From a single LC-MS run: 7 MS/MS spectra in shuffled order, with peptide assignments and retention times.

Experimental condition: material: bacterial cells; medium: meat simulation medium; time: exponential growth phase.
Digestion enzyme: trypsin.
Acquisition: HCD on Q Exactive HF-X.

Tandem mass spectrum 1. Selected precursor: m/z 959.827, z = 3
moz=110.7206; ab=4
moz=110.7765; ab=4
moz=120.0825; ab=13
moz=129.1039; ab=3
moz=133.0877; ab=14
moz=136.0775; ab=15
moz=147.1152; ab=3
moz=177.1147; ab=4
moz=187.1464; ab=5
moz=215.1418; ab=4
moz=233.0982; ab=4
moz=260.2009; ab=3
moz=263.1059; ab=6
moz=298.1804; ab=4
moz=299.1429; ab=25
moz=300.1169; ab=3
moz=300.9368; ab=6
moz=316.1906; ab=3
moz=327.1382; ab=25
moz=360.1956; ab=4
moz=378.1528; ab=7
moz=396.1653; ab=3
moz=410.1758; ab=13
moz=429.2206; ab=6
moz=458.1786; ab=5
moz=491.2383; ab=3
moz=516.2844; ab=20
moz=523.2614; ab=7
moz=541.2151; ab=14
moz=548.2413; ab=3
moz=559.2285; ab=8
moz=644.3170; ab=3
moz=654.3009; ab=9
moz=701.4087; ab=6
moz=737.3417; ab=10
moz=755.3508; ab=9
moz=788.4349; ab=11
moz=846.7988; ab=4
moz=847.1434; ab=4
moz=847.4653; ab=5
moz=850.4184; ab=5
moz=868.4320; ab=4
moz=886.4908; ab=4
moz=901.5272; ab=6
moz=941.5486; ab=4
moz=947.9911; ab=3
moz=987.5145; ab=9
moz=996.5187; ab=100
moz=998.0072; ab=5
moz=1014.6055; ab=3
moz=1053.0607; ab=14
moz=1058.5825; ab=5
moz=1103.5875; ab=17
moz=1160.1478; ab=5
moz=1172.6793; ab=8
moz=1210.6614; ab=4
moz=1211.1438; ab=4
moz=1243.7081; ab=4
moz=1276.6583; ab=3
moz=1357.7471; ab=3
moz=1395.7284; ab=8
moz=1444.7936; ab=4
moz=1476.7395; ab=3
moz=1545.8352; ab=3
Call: YYMTITIPSDFTSNAGTLLSGKPNASK
Confidence: 99%
Could also be: none
Explained peaks:
m/z 120.0825: imm(F)
m/z 129.1039: y1-H2O
m/z 136.0775: imm(Y)
m/z 147.1152: y1
m/z 187.1464: int(TI-CO)
m/z 215.1418: int(TI)
m/z 233.0982: int(MT)
m/z 263.1059: int(DF)
m/z 298.1804: int(IPS)
m/z 299.1429: a2
m/z 316.1906: int(TIT)
m/z 327.1382: b2
m/z 378.1528: int(YMT-H2O)
m/z 396.1653: int(YMT)
m/z 458.1786: b3
m/z 516.2844: y5
m/z 541.2151: b4-H2O
m/z 548.2413: int(PSDFT)
m/z 559.2285: b4
m/z 654.3009: b5-H2O
m/z 701.4087: y7
m/z 755.3508: b6-H2O
m/z 788.4349: y8
m/z 868.4320: b7-H2O
m/z 901.5272: y9
m/z 947.9911: y19++
m/z 987.5145: y20-H2O++
m/z 996.5187: y20++
m/z 1014.6055: y10
m/z 1053.0607: y21++
m/z 1103.5875: y22++
m/z 1172.6793: y12
m/z 1210.6614: y24++
m/z 1243.7081: y13
m/z 1444.7936: y15
m/z 1545.8352: y16
Retention time: 58.7 min

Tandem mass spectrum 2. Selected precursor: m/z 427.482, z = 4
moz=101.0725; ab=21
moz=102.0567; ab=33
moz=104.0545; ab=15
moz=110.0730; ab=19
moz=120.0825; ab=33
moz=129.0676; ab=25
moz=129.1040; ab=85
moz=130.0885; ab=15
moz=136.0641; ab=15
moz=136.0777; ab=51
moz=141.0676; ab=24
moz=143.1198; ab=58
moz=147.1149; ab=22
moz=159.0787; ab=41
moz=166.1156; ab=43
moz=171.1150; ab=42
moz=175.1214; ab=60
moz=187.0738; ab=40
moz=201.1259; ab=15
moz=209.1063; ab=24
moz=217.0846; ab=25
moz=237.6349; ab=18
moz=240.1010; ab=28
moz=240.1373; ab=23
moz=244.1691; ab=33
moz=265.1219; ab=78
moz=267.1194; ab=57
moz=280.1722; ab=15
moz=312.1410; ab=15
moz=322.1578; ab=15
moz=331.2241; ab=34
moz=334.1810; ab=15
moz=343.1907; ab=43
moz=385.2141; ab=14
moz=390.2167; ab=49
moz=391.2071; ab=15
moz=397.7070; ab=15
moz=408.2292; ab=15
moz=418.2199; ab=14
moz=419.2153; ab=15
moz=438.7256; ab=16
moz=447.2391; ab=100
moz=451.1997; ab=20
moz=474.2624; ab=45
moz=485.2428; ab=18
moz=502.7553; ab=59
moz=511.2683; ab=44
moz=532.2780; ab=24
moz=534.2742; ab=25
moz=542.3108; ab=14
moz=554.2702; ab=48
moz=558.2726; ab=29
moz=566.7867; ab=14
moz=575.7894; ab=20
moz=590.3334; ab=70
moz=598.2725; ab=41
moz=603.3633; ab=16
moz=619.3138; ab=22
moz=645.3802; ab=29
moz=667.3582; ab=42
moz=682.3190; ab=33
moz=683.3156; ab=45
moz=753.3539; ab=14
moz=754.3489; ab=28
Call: LKEVSEQNGYIDRR
Confidence: 99%
Could also be: none
Explained peaks:
m/z 101.0725: imm(Q)
m/z 102.0567: imm(E)
m/z 136.0777: imm(Y)
m/z 166.1156: y2++
m/z 175.1214: y1
m/z 280.1722: y4++
m/z 331.2241: y2
m/z 334.1810: int(GYI)
m/z 390.2167: y6++
m/z 438.7256: y7-NH3++
m/z 447.2391: y7++
m/z 502.7553: y8-NH3++
m/z 511.2683: y8++
m/z 542.3108: y4-NH3
m/z 566.7867: y9-H2O++
m/z 575.7894: y9++
Retention time: 30.0 min

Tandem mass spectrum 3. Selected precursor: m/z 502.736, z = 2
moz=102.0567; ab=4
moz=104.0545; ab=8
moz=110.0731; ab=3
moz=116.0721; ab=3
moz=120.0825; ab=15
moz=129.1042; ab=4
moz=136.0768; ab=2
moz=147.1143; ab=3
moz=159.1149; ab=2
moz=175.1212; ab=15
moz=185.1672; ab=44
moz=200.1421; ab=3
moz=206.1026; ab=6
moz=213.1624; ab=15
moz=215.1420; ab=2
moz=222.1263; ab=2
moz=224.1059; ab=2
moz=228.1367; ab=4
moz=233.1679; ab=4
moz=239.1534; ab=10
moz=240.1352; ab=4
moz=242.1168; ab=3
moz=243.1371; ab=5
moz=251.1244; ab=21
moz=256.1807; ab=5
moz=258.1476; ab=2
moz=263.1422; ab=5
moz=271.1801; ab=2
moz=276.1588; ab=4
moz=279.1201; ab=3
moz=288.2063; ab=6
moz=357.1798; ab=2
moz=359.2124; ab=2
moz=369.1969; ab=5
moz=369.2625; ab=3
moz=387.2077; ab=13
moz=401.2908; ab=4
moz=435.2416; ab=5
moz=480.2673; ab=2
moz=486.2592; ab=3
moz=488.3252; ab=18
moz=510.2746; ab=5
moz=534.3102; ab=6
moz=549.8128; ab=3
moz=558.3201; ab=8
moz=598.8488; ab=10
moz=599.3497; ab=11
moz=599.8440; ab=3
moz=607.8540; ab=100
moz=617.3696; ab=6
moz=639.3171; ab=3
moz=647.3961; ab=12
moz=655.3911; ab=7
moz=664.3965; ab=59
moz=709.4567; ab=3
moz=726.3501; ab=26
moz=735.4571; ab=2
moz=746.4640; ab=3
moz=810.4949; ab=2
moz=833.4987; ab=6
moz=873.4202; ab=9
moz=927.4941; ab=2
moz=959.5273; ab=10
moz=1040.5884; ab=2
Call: MFSETFSR
Confidence: 99%
Could also be: none
Explained peaks:
m/z 102.0567: imm(E)
m/z 104.0545: imm(M)
m/z 120.0825: imm(F)
m/z 175.1212: y1
m/z 251.1244: a2
m/z 279.1201: b2
m/z 510.2746: y4
m/z 639.3171: y5
m/z 726.3501: y6
m/z 873.4202: y7
Apparently also in the isolation window: ATSVIVPYR [z=2] - y3 435.2416, y4 534.3102, y5 647.3961, y6 746.4640, y7 833.4987
Retention time: 41.1 min

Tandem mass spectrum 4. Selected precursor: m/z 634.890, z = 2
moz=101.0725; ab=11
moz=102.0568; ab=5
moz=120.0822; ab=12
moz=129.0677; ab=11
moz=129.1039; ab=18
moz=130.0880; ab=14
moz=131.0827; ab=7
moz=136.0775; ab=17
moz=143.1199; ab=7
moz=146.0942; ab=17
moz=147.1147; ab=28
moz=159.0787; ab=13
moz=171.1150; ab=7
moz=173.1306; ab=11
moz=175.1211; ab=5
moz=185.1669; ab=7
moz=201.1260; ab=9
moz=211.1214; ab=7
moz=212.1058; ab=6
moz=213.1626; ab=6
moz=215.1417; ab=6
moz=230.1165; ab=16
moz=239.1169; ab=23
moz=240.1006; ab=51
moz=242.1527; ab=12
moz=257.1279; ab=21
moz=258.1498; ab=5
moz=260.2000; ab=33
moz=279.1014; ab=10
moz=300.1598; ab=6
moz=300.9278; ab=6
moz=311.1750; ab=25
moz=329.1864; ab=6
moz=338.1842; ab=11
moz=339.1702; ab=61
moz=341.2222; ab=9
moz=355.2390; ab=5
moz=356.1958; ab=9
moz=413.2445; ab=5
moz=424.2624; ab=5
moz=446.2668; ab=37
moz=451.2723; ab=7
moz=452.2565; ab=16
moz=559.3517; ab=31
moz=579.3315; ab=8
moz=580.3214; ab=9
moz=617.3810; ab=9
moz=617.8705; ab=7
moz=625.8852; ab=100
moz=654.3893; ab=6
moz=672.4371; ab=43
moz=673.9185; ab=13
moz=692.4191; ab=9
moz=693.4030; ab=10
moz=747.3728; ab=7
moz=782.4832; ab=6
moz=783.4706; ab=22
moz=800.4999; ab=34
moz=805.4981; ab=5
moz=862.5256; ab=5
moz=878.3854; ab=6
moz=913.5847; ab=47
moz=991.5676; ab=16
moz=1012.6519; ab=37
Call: QQVLQLLGELK
Confidence: 99%
Could also be: none
Explained peaks:
m/z 101.0725: a1
m/z 102.0568: imm(E)
m/z 129.1039: y1-H2O
m/z 130.0880: y1-NH3
m/z 143.1199: int(LG-CO)
m/z 147.1147: y1
m/z 171.1150: int(LG)
m/z 185.1669: int(VL-CO)
m/z 213.1626: int(VL)
m/z 239.1169: b2-H2O
m/z 240.1006: b2-NH3
m/z 242.1527: int(LQ)
m/z 257.1279: b2
m/z 260.2000: y2
m/z 300.1598: int(LGE)
m/z 338.1842: b3-H2O
m/z 339.1702: b3-NH3
m/z 341.2222: int(QVL)
m/z 355.2390: int(LQL)
m/z 356.1958: b3
m/z 413.2445: int(LLGE)
m/z 446.2668: y4
m/z 451.2723: b4-H2O
m/z 452.2565: b4-NH3
m/z 559.3517: y5
m/z 579.3315: b5-H2O
m/z 580.3214: b5-NH3
m/z 625.8852: precursor-H2O++
m/z 672.4371: y6
m/z 692.4191: b6-H2O
m/z 693.4030: b6-NH3
m/z 782.4832: y7-H2O
m/z 783.4706: y7-NH3
m/z 800.4999: y7
m/z 805.4981: b7-H2O
m/z 862.5256: b8-H2O
m/z 913.5847: y8
m/z 991.5676: b9-H2O
m/z 1012.6519: y9
Retention time: 58.5 min

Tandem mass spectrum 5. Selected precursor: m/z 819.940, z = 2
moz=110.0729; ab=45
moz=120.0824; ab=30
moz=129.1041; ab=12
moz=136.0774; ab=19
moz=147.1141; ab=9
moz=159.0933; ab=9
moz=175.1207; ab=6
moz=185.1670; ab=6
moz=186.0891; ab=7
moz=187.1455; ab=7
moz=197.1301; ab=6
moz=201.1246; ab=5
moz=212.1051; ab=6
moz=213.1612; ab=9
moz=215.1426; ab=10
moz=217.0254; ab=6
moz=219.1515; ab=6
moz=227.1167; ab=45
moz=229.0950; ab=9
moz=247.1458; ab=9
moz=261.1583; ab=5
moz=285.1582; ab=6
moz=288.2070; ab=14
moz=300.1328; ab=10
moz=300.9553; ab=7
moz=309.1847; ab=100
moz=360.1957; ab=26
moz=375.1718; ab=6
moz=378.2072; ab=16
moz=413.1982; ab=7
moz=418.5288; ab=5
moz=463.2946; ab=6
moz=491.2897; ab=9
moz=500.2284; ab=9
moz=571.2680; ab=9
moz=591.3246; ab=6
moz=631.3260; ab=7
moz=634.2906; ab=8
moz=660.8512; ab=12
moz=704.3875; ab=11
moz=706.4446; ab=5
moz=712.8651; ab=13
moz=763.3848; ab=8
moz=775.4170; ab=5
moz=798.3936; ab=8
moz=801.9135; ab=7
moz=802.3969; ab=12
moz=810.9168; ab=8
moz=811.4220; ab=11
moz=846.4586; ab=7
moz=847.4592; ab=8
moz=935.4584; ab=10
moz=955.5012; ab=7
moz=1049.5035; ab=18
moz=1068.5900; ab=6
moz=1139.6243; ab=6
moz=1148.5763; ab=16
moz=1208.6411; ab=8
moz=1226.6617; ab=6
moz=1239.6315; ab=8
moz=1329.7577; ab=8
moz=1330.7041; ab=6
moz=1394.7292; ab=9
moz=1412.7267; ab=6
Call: ITYLVNHNIASWHA
Confidence: 90%
Could also be: none
Explained peaks:
m/z 110.0729: imm(H)
m/z 136.0774: imm(Y)
m/z 159.0933: imm(W)
m/z 185.1670: int(LV-CO)
m/z 187.1455: a2
m/z 197.1301: b2-H2O
m/z 213.1612: int(LV)
m/z 215.1426: b2
m/z 227.1167: y2
m/z 360.1957: b3-H2O
m/z 378.2072: b3
m/z 413.1982: y3
m/z 463.2946: a4
m/z 491.2897: b4
m/z 500.2284: y4
m/z 571.2680: y5
m/z 631.3260: y11++
m/z 704.3875: b6
m/z 712.8651: y12++
m/z 763.3848: y13++
m/z 775.4170: b13++
m/z 798.3936: y7
m/z 810.9168: precursor-H2O++
m/z 811.4220: precursor-NH3++
m/z 935.4584: y8
m/z 955.5012: b8
m/z 1049.5035: y9
m/z 1068.5900: b9
m/z 1139.6243: b10
m/z 1148.5763: y10
m/z 1208.6411: b11-H2O
m/z 1226.6617: b11
m/z 1394.7292: b12-H2O
m/z 1412.7267: b12
Retention time: 48.0 min

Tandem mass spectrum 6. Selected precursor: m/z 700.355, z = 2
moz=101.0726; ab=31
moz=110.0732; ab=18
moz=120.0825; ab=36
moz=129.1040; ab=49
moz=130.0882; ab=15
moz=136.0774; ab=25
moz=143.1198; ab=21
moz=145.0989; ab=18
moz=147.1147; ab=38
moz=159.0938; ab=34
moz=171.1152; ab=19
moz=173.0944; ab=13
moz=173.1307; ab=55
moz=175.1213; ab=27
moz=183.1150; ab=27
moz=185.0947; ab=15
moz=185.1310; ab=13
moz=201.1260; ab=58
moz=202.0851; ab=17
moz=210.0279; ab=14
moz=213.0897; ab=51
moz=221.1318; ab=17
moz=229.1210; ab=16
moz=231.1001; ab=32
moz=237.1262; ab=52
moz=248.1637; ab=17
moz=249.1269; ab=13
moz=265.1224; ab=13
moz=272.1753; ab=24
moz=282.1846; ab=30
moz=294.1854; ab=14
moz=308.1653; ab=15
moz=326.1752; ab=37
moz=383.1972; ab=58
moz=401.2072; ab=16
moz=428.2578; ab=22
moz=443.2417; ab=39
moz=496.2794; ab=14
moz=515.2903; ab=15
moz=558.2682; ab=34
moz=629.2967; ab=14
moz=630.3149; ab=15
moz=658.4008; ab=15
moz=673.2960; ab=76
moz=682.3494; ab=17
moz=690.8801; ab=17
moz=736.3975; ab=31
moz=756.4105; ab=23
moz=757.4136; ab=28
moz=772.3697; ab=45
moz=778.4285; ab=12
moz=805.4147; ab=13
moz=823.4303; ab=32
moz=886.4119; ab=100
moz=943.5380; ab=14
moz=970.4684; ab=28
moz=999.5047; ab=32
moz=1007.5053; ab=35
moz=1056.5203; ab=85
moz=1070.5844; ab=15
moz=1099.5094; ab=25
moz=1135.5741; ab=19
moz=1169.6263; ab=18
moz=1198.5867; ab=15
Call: ETIGLNVDDGNPR
Confidence: 99%
Could also be: none
Explained peaks:
m/z 175.1213: y1
m/z 213.0897: b2-H2O
m/z 231.1001: b2
m/z 272.1753: y2
m/z 326.1752: b3-H2O
m/z 383.1972: b4-H2O
m/z 401.2072: b4
m/z 443.2417: y4
m/z 496.2794: b5-H2O
m/z 558.2682: y5
m/z 673.2960: y6
m/z 772.3697: y7
m/z 886.4119: y8
m/z 999.5047: y9
m/z 1056.5203: y10
Retention time: 41.4 min

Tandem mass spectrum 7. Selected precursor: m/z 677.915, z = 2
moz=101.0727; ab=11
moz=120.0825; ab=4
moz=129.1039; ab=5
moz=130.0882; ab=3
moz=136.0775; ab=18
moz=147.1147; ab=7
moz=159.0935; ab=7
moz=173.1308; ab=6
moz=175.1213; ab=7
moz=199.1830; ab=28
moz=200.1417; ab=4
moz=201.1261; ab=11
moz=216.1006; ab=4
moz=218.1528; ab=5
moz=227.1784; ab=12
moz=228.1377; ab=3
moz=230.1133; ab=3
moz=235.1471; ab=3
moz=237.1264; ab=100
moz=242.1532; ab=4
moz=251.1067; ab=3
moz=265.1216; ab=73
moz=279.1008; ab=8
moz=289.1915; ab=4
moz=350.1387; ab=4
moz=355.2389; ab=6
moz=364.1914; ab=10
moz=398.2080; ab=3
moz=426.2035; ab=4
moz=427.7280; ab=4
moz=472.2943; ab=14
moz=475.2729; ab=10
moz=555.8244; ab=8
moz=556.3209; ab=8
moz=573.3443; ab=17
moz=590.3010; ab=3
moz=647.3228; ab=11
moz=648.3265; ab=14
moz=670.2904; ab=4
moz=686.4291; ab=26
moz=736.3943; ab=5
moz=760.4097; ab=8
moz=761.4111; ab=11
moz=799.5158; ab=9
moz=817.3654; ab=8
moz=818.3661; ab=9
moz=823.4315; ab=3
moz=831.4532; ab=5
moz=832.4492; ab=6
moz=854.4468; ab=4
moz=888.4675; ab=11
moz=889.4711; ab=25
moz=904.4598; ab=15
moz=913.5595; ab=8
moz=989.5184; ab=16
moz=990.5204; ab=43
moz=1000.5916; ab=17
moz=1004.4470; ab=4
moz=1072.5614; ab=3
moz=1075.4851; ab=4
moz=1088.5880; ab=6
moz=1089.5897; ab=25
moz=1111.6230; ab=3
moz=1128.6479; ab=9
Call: LIQSNIITPLSR
Confidence: 99%
Could also be: none
Explained peaks:
m/z 101.0727: imm(Q)
m/z 175.1213: y1
m/z 199.1830: a2
m/z 227.1784: b2
m/z 355.2389: b3
m/z 472.2943: y4
m/z 555.8244: y10-H2O++
m/z 556.3209: b5
m/z 573.3443: y5
m/z 686.4291: y6
m/z 799.5158: y7
m/z 913.5595: y8
m/z 1000.5916: y9
m/z 1111.6230: y10-NH3
m/z 1128.6479: y10
Apparently also in the isolation window: TYVTGALGDWAAK [z=2] - y1 147.1147, y2 218.1528, b2 265.1216, y3 289.1915, b3 364.1914, y4 475.2729, y5 590.3010, y6 647.3228, y7 760.4097, y8 831.4532, y9 888.4675, y10 989.5184, y11 1088.5880
Retention time: 50.6 min